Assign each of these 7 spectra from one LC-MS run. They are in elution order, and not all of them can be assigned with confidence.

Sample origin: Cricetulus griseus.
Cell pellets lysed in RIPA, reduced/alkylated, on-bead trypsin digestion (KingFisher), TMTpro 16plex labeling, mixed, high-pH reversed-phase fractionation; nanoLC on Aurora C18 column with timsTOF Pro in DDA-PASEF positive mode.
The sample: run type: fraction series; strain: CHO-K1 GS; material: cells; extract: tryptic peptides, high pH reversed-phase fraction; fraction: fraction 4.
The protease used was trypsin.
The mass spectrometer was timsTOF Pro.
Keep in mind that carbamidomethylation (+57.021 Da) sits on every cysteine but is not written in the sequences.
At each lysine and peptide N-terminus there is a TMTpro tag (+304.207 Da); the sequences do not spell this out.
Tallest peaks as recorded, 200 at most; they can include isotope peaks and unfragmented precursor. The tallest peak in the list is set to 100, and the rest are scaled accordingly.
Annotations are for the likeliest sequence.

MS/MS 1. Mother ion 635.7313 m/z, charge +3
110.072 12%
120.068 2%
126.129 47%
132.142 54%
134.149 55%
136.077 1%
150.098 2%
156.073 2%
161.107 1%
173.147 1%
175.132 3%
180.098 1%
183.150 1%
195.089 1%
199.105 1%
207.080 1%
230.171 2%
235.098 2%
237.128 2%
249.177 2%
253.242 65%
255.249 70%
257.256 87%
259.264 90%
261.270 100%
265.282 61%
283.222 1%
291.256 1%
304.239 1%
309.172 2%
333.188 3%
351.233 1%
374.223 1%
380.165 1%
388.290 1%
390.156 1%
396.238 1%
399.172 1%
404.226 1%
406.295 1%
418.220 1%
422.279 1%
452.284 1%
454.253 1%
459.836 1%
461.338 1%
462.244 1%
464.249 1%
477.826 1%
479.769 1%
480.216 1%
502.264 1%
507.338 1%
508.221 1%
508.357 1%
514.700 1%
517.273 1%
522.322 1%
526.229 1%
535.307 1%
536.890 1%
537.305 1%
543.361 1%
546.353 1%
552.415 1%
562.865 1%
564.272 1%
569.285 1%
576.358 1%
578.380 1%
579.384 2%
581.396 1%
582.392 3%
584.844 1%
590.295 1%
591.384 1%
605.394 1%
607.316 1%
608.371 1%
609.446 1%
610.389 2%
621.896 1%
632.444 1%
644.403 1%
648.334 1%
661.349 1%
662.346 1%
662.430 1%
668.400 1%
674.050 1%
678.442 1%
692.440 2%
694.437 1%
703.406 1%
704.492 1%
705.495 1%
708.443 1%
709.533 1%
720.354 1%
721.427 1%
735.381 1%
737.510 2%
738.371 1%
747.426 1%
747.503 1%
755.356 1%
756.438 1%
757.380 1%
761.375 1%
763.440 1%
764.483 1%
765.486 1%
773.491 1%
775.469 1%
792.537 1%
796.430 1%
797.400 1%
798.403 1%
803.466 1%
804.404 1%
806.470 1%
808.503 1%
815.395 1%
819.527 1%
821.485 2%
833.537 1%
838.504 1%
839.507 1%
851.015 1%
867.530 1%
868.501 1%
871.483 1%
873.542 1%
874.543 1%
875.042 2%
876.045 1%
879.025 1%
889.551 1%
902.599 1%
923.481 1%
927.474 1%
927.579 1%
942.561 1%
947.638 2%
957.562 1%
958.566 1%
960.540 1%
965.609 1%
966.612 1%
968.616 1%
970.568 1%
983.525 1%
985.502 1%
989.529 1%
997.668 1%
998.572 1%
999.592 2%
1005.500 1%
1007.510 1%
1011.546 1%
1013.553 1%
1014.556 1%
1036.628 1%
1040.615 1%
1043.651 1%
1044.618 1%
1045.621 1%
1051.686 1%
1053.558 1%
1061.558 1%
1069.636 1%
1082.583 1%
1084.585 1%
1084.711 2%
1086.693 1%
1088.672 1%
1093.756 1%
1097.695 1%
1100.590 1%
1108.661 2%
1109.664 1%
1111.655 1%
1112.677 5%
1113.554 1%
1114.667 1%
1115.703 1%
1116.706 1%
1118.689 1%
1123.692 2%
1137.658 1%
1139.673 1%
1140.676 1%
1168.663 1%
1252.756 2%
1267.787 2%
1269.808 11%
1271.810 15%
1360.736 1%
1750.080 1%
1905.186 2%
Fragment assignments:
m/z 110.072: imm H
m/z 126.129: reporter ion
m/z 132.142: reporter ion
m/z 134.149: reporter ion
m/z 374.223: y(4)-NH3²⁺
m/z 479.769: y(6)²⁺
m/z 562.865: b(5)-NH3²⁺
m/z 579.384: y(2)
m/z 584.844: y(8)²⁺
m/z 709.533: a(1)
m/z 737.510: b(1)
m/z 747.426: y(4)-NH3
m/z 821.485: y(5)
m/z 947.638: b(3)
m/z 1084.711: b(4)
m/z 1168.663: y(8)
m/z 1905.186: parent
Peptide call: KPLHGGQQK [strong, 90%]
From protein: Interleukin enhancer-binding factor 3 isoform X1 (Ilf3, A0A9J7FV24)
Location: 757-765
Neutral mass: 1904.172 Da

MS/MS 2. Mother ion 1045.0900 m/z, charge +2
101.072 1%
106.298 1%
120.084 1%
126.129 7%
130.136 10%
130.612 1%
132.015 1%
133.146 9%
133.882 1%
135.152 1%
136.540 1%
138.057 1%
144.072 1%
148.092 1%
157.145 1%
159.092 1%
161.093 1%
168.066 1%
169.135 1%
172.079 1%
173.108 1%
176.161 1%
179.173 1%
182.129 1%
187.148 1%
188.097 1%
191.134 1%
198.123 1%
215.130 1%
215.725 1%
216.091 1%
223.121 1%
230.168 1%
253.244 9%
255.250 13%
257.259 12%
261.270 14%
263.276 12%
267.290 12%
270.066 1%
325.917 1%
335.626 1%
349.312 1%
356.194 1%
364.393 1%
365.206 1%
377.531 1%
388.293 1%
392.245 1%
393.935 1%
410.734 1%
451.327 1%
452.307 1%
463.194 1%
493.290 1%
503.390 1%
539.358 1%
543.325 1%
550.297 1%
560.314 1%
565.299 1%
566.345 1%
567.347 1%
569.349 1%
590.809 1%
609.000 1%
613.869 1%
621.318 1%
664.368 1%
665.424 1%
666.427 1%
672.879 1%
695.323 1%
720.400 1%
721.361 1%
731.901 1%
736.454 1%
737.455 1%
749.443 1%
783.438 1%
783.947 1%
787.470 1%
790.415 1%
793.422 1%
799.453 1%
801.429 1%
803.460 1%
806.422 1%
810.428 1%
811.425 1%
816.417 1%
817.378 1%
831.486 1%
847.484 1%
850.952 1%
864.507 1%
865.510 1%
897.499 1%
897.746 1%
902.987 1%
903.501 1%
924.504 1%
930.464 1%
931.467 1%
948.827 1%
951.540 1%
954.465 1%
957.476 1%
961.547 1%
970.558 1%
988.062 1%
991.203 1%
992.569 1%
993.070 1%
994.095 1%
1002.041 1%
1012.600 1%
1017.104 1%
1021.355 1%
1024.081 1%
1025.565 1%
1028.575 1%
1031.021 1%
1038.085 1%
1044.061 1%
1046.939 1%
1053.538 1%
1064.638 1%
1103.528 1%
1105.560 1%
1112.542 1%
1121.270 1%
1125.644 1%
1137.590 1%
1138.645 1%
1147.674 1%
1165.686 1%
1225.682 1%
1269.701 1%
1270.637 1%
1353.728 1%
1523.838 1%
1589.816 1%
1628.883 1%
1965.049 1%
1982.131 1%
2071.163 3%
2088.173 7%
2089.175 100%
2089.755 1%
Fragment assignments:
m/z 101.072: imm Q
m/z 126.129: reporter ion
m/z 130.136: reporter ion
m/z 133.146: reporter ion
m/z 135.152: reporter ion
m/z 392.245: b(1)
m/z 451.327: y(1)
m/z 493.290: b(2)
m/z 566.345: y(2)
m/z 567.347: y(2) isotope
m/z 664.368: b(4)
m/z 665.424: y(3)
m/z 666.427: y(3) isotope
m/z 736.454: y(4)
m/z 737.455: y(4) isotope
m/z 793.422: b(5)-H2O
m/z 811.425: b(5)
m/z 847.484: y(5)-NH3
m/z 864.507: y(5)
m/z 865.510: y(5) isotope
m/z 924.504: b(6)
m/z 951.540: y(6)
m/z 1025.565: b(7)
m/z 1064.638: y(7)
m/z 1138.645: b(8)
m/z 1147.674: y(8)-H2O
m/z 1165.686: y(8)
m/z 1225.682: b(9)
m/z 1353.728: b(10)
m/z 1523.838: b(12)
m/z 2089.175: parent
Peptide call: STGNFLTLSQAVDK [weak, 60%]; else another sequence or form [weak, 40%]
Neutral mass: 2088.165 Da

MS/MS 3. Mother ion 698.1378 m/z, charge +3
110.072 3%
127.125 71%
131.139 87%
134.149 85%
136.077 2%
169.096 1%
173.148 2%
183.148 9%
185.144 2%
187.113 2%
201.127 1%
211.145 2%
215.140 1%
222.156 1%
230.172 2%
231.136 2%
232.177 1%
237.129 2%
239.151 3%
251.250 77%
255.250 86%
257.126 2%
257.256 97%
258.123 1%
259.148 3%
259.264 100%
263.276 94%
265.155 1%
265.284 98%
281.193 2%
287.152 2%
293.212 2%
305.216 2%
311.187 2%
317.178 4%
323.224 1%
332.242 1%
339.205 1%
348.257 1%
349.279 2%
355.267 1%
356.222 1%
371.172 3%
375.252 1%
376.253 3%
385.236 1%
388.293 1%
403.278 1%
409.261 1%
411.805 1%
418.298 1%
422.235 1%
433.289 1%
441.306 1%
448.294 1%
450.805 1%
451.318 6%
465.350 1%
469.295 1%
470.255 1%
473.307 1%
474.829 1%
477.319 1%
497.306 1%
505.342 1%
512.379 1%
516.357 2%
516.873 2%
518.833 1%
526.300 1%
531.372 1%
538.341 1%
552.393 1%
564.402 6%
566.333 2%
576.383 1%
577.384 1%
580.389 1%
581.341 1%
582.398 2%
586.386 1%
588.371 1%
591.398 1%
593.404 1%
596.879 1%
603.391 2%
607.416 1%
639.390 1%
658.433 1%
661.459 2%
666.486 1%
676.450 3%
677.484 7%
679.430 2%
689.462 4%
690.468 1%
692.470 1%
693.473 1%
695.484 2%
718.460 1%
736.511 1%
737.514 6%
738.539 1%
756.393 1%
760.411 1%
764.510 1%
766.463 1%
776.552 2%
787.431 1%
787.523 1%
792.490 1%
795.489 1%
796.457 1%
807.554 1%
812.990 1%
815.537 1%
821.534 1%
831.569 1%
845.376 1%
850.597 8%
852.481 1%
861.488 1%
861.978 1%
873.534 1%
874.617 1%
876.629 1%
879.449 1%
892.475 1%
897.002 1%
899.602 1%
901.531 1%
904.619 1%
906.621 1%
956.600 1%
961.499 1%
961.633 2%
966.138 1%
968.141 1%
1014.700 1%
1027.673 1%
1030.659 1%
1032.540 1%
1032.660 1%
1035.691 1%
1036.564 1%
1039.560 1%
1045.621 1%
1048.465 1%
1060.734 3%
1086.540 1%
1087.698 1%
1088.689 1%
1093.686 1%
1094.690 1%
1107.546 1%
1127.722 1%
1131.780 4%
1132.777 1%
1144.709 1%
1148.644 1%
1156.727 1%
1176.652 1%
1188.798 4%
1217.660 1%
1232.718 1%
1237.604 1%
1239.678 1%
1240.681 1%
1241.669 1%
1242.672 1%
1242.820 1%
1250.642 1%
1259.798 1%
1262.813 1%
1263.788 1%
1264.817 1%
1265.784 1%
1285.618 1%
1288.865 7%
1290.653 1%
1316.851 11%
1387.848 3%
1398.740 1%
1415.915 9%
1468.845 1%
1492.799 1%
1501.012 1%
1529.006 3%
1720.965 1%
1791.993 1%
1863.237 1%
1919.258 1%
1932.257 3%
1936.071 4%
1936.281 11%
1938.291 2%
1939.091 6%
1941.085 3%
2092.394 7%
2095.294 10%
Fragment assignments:
m/z 127.125: reporter ion
m/z 131.139: reporter ion
m/z 134.149: reporter ion
m/z 305.216: cleaved tag
m/z 451.318: y(1)
m/z 564.402: y(2)
m/z 586.386: b(6)-NH3²⁺
m/z 677.484: y(3)
m/z 692.470: parent-NH3³⁺
m/z 737.514: b(1)
m/z 776.552: y(4)
m/z 850.597: b(2)
m/z 904.619: y(5)
m/z 961.633: y(6)
m/z 1032.660: y(7)
m/z 1060.734: b(4)
m/z 1131.780: b(5)
m/z 1132.777: b(5) isotope
m/z 1188.798: b(6)
m/z 1242.820: y(9)
m/z 1316.851: b(7)
m/z 1415.915: b(8)
m/z 1501.012: a(9)
m/z 1529.006: b(9)
m/z 2092.394: parent
Peptide call: KLPLAGQVLLK [strong, 90%]
From protein: Insulin-like growth factor 2 mRNA-binding protein 2 (Igf2bp2, A0A9J7FV91)
Location: 27-37
Neutral mass: 2091.392 Da

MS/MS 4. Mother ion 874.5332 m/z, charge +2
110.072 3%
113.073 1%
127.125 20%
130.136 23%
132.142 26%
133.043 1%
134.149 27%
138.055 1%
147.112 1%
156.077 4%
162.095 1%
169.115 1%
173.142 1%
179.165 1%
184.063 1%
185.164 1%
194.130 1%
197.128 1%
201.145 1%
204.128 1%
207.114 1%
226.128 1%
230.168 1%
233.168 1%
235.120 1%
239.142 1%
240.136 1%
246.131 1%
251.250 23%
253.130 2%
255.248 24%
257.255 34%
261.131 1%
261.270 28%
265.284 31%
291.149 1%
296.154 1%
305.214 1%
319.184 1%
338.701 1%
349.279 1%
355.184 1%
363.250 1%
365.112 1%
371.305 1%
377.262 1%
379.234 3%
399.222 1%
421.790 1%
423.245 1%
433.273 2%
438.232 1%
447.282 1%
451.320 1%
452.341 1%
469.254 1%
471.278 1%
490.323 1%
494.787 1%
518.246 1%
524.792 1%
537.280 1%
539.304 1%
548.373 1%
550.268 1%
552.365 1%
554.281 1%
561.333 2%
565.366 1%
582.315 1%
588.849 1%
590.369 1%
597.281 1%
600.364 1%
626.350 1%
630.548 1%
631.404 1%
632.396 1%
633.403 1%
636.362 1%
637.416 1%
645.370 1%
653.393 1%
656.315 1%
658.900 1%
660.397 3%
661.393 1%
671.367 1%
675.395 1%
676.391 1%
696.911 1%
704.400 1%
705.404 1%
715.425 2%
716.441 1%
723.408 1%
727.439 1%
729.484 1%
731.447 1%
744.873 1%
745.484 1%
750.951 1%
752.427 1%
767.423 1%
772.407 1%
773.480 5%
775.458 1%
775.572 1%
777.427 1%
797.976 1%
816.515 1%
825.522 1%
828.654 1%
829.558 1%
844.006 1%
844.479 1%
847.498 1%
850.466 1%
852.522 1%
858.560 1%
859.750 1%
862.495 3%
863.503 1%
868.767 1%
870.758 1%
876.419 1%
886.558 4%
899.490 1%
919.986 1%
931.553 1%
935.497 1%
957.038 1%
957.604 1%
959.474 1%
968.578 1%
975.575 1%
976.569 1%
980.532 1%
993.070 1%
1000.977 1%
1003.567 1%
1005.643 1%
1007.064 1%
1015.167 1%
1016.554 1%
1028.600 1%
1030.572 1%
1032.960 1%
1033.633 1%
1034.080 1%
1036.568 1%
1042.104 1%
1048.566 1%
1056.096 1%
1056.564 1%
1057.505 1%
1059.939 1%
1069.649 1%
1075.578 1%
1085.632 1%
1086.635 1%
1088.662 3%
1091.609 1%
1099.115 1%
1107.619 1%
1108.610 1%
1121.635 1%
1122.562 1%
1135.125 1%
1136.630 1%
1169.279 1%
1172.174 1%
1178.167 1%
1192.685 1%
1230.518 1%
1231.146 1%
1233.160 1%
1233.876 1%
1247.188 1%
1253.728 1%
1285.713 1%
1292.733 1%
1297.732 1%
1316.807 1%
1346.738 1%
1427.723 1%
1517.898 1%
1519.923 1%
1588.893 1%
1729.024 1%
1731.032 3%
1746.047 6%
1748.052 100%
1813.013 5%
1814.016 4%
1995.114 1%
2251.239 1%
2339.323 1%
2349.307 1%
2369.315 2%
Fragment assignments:
m/z 127.125: reporter ion
m/z 130.136: reporter ion
m/z 132.142: reporter ion
m/z 134.149: reporter ion
m/z 305.214: cleaved tag
m/z 423.245: y(4)-NH3²⁺
m/z 433.273: b(1)
m/z 451.320: y(1)
m/z 552.365: y(2)
m/z 561.333: b(2)
m/z 632.396: a(3)
m/z 633.403: a(3) isotope
m/z 660.397: b(3)
m/z 715.425: y(3)
m/z 745.484: a(4)
m/z 773.480: b(4)
m/z 844.479: y(4)-H2O
m/z 862.495: y(4)
m/z 863.503: y(4) isotope
m/z 886.558: b(5)
m/z 975.575: y(5)
m/z 1005.643: a(6)
m/z 1033.633: b(6)
m/z 1088.662: y(6)
m/z 1297.732: b(8)
m/z 1748.052: parent
Peptide call: QQVLLFYTK [strong, 90%]
Neutral mass: 1747.052 Da

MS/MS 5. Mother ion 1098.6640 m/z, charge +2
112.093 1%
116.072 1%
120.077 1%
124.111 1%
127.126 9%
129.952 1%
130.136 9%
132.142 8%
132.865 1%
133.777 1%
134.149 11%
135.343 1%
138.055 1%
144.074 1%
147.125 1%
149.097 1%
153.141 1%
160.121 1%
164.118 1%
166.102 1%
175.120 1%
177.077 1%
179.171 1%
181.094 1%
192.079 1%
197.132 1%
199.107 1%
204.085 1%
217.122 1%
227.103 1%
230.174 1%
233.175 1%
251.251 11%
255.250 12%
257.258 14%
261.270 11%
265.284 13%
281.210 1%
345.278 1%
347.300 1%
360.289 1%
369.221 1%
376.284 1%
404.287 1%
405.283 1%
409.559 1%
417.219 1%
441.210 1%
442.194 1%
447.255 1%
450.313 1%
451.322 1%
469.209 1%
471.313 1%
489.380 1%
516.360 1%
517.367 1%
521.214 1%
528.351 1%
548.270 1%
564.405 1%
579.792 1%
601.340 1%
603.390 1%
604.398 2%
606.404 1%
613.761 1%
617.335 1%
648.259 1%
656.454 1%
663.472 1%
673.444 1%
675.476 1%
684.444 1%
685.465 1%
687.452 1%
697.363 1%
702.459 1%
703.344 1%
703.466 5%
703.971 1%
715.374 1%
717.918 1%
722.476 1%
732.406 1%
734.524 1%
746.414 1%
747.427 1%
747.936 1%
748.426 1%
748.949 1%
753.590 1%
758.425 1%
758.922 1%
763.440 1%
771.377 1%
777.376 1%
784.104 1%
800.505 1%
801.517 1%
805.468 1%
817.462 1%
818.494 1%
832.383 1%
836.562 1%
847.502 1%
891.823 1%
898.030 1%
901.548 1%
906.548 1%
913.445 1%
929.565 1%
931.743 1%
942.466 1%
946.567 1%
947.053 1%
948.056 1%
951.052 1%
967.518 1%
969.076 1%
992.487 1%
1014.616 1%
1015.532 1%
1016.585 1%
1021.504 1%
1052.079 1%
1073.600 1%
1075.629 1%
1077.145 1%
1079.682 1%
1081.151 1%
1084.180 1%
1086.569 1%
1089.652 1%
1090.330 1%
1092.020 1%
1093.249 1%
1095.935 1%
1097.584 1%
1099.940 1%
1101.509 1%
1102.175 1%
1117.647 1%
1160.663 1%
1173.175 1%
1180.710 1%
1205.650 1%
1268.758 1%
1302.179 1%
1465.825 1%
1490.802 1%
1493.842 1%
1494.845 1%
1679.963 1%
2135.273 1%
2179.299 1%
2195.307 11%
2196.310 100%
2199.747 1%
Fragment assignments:
m/z 127.126: reporter ion
m/z 130.136: reporter ion
m/z 132.142: reporter ion
m/z 134.149: reporter ion
m/z 376.284: a(1)
m/z 404.287: b(1)
m/z 451.322: y(1)
m/z 489.380: a(2)
m/z 517.367: b(2)
m/z 564.405: y(2)
m/z 604.398: b(3)
m/z 663.472: y(3)
m/z 675.476: a(4)
m/z 685.465: b(4)-H2O
m/z 703.466: b(4)
m/z 734.524: y(4)
m/z 747.427: y(11)²⁺
m/z 800.505: b(5)
m/z 929.565: b(6)
m/z 1016.585: b(7)
m/z 1079.682: y(7)
m/z 1089.652: parent-H2O²⁺
m/z 1117.647: b(8)
m/z 1180.710: y(8)
m/z 1493.842: y(11)
m/z 1494.845: y(11) isotope
m/z 1679.963: y(13)
m/z 2196.310: parent
Peptide call: VLSVPESTPFTAVLK [weak, 60%]; else another sequence or form [weak, 40%]
Neutral mass: 2195.313 Da

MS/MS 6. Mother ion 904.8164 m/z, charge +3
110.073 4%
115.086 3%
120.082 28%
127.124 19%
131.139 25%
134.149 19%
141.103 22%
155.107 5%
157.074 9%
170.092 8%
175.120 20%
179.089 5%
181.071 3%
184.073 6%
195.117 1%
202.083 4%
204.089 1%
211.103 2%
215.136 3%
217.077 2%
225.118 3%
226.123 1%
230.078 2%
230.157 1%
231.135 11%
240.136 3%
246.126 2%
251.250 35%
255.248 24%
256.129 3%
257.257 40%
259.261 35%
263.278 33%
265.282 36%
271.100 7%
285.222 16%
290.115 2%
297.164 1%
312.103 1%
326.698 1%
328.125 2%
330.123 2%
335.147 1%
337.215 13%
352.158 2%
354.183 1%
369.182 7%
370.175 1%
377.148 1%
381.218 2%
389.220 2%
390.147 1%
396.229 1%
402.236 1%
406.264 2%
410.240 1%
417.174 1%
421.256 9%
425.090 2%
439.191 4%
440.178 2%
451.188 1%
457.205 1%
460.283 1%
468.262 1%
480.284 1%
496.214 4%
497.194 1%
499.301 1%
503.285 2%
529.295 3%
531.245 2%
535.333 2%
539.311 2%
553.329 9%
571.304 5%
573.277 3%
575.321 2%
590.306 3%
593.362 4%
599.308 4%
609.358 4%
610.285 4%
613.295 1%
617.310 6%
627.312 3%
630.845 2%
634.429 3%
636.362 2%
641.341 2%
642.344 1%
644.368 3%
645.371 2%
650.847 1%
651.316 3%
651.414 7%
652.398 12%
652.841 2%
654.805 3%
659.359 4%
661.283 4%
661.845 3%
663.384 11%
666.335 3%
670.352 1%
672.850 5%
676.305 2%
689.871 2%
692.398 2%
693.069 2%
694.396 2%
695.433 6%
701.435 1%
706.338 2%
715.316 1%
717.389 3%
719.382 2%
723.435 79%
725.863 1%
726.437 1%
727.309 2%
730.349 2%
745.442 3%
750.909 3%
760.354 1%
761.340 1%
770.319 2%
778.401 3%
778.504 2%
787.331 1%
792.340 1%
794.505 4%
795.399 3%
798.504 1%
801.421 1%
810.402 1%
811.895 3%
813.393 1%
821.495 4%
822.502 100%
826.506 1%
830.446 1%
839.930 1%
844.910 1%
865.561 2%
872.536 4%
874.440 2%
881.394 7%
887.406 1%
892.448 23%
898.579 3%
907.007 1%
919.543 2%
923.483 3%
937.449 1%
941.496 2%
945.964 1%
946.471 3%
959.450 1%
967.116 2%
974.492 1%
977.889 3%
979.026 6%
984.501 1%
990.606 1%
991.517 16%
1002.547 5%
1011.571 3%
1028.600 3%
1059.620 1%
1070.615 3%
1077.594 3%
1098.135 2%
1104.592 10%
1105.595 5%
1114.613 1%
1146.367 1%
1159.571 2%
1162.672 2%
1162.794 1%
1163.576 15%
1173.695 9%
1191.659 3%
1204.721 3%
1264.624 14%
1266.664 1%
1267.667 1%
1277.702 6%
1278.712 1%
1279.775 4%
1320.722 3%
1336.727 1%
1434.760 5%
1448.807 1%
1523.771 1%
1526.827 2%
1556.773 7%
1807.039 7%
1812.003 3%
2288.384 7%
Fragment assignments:
m/z 120.082: imm F
m/z 127.124: reporter ion
m/z 131.139: reporter ion
m/z 134.149: reporter ion
m/z 175.120: y(1)
m/z 256.129: internal PAS
m/z 406.264: b(1)
m/z 421.256: y(3)
m/z 457.205: internal PASNS
m/z 553.329: b(2)
m/z 652.398: b(3)
m/z 663.384: y(5)
m/z 723.435: b(4)
m/z 778.401: y(6)
m/z 794.505: a(5)
m/z 822.502: b(5)
m/z 874.440: y(7)-H2O
m/z 892.448: y(7)
m/z 919.543: b(6)
m/z 937.449: y(17)-NH3²⁺
m/z 945.964: y(17)²⁺
m/z 974.492: y(8)-NH3
m/z 990.606: b(7)
m/z 991.517: y(8)
m/z 1059.620: b(8)-H2O
m/z 1104.592: y(9)
m/z 1105.595: y(9) isotope
m/z 1191.659: b(9)
m/z 1264.624: y(10)
m/z 1434.760: y(12)
m/z 1448.807: b(12)
Peptide call: TFVAVPASNSGLCIVNDELFVR [very strong, 99%]
Neutral mass: 2711.427 Da

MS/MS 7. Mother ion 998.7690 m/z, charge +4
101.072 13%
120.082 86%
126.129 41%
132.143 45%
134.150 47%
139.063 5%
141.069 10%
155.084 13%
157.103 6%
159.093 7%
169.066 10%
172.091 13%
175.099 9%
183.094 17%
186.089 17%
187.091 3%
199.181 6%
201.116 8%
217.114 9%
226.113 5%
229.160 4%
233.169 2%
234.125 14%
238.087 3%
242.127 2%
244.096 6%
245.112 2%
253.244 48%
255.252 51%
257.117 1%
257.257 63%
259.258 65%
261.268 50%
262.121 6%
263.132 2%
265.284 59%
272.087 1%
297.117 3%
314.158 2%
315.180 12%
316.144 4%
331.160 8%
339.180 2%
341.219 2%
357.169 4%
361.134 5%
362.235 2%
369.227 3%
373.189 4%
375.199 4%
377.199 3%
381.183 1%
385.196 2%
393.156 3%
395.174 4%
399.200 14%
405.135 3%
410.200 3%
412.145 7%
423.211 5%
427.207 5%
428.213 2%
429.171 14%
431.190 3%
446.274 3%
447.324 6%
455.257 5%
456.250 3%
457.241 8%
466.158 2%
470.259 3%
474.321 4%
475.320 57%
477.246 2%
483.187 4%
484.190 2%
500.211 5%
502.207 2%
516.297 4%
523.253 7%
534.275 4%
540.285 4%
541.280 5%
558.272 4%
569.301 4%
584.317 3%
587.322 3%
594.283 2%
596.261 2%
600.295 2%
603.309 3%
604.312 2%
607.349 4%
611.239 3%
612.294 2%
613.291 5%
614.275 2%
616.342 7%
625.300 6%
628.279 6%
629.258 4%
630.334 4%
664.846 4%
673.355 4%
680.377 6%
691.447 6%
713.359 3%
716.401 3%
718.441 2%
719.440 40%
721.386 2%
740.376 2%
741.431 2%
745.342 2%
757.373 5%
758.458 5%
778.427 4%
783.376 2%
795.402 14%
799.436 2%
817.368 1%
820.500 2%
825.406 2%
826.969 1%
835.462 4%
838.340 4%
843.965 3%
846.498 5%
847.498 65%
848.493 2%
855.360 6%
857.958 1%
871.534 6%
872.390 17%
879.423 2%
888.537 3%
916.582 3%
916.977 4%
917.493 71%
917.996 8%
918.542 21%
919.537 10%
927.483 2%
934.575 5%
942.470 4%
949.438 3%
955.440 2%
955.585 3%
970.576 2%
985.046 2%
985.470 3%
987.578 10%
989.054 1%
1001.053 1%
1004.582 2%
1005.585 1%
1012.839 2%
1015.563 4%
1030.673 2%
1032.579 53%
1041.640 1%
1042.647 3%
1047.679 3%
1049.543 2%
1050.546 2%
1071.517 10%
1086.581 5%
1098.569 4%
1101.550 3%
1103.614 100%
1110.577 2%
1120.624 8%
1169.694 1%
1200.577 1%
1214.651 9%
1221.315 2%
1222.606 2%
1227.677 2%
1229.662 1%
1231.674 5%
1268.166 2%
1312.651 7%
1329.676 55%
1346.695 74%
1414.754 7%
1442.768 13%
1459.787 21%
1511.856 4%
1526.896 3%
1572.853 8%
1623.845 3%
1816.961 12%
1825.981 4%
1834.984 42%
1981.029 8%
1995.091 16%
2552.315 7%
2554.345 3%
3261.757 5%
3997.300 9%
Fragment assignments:
m/z 101.072: imm Q
m/z 120.082: imm F
m/z 126.129: reporter ion
m/z 132.143: reporter ion
m/z 134.150: reporter ion
m/z 446.274: y(4)
m/z 680.377: b(3)
m/z 741.431: y(7)-NH3
m/z 758.458: y(7)
m/z 795.402: b(4)
m/z 826.969: y(17)-H2O²⁺
m/z 871.534: y(8)
m/z 942.470: b(5)
m/z 1041.640: y(10)
m/z 1071.517: b(6)
m/z 1169.694: y(11)
m/z 1268.166: y(26)-NH3²⁺
m/z 1312.651: b(8)
m/z 2552.315: y(26)
Peptide call: MLMDFEQLQPGDSVIQNASNSGVGQAVIQIASALR [weak, 60%]; else another sequence or form [weak, 40%]
Neutral mass: 3991.047 Da